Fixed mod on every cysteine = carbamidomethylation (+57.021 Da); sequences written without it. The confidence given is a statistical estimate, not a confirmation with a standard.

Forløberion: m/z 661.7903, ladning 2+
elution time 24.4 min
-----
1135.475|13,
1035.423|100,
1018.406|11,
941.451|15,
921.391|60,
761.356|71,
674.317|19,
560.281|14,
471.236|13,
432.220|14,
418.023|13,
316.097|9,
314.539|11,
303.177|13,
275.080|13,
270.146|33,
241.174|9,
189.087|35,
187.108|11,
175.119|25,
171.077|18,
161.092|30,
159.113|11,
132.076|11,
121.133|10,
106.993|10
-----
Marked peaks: y1+ at 175.119, y2+ at 303.177, y3+ at 432.220, y4+ at 560.281, y5+ at 674.317, y6+ at 761.356, y7+ at 921.391, y8+ at 1035.423, b2+ at 189.087, y8-NH3+ at 1018.406, b2-H2O+ at 171.077, b3-H2O+ at 270.146, a2+ at 161.092, internal SV-CO at 159.113, internal SV at 187.108, internal NC at 275.080
ID: TSVNCSNQEQR
Reliability: 99%
Formula: C49H83N19O22S | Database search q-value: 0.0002

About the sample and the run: The peptides come from proteins digested with trypsin. The instrument in this experiment was Q Exactive; ions were fragmented by HCD.